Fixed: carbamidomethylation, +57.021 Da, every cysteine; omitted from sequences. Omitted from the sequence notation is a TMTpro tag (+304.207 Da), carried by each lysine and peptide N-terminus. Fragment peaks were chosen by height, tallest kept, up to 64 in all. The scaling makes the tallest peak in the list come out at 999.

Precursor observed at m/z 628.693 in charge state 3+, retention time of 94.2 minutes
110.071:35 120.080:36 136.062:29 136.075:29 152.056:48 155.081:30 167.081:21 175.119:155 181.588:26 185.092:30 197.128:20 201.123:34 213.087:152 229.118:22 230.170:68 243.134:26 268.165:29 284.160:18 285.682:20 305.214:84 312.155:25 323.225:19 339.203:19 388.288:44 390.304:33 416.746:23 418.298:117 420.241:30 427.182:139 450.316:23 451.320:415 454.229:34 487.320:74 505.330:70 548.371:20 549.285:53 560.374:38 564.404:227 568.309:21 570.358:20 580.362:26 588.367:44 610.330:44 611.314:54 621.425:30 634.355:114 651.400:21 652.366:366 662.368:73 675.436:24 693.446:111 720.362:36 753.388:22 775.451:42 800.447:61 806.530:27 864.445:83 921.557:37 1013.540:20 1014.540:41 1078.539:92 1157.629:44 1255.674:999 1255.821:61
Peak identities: 451.32 -> y1; 652.37 -> b3; 564.40 -> y2; 427.18 -> int PDVD; 418.30 -> b1; 634.36 -> b3-H2O; 693.45 -> y3; 1078.54 -> b7; 305.21 -> tag ion; 864.45 -> b5; 487.32 -> b2-H2O; 505.33 -> b2; 800.45 -> b5-CH4SO; 588.37 -> b3-CH4SO; 1014.54 -> b7-CH4SO; 921.56 -> y5; 390.30 -> a1; 806.53 -> y4; 312.16 -> int PDV; 675.44 -> y3-H2O
Top hit: ISM(ox)PDVDLELK (firm, 99%)
Molecular formula: C71[13C]14H144N14[15N]4O26S | Monoisotopic mass: 1883.0571 Da | Bonds covered: 9 of 10 | Protein: AHNAK nucleoprotein (Ahnak, E9Q616) | Position in protein: 4627-4637 | Taxon: Mus musculus | Order not fixed by the main ion series: P4-D5

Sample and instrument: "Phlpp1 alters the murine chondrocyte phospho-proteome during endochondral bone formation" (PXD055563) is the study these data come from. This sample is of Mus musculus origin. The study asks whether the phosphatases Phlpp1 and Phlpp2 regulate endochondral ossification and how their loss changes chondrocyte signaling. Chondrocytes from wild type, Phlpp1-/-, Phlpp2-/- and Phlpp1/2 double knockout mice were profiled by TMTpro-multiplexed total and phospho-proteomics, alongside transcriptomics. Sample conditions: material: chondrocytes; extract: phosphopeptide enriched (Fe-NTA); fraction: 06. The proteins were cleaved with trypsin. Recorded on Orbitrap Fusion Lumos.